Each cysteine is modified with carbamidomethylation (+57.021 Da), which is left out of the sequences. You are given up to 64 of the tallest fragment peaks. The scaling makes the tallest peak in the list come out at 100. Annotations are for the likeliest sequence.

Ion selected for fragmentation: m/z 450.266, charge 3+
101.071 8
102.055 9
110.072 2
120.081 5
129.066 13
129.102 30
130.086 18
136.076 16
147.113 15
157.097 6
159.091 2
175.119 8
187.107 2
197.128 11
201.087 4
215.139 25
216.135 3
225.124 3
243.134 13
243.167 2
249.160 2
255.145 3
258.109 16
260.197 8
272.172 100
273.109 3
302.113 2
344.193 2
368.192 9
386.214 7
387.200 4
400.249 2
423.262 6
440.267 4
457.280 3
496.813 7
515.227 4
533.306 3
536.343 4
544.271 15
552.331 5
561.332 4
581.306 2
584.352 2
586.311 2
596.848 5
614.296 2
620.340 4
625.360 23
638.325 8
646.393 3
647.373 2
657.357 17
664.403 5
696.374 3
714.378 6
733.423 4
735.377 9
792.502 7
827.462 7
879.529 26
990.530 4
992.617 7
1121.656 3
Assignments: [(147.113, "y(1)+"), (260.197, "y(2)+"), (423.262, "y(3)+"), (536.343, "y(4)+"), (664.403, "y(5)+"), (792.502, "y(6)+"), (879.529, "y(7)+"), (440.267, "y(7)++"), (992.617, "y(8)+"), (496.813, "y(8)++"), (1121.656, "y(9)+"), (561.332, "y(9)++"), (596.848, "y(10)++"), (625.360, "y(11)++"), (157.097, "b(2)+"), (130.086, "y(1)-NH3+"), (243.167, "y(2)-NH3+"), (647.373, "y(5)-NH3+"), (552.331, "y(9)-H2O++"), (129.102, "a(2)+"), (258.109, "int GAE"), (344.193, "int SKQ"), (457.280, "int ISKQ"), (533.306, "int KQIY"), (101.071, "Q immonium"), (102.055, "E immonium"), (136.076, "Y immonium")]
Call: VGAEISKQIYLK
Conf.: high, 99%
Modified residues: none | Molecular formula: C62H105N15O18 | Intensity explained: 44% | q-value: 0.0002 | Protein match: ATP synthase subunit g, mitochondrial (ATP20, Q12233) | Position in protein: 29-40

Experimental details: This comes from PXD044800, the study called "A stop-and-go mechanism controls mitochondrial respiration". The sample comes from Saccharomyces cerevisiae. Sample conditions: material: mitochondria. The enzyme used for digestion was trypsin. Which instrument? Orbitrap Exploris 480.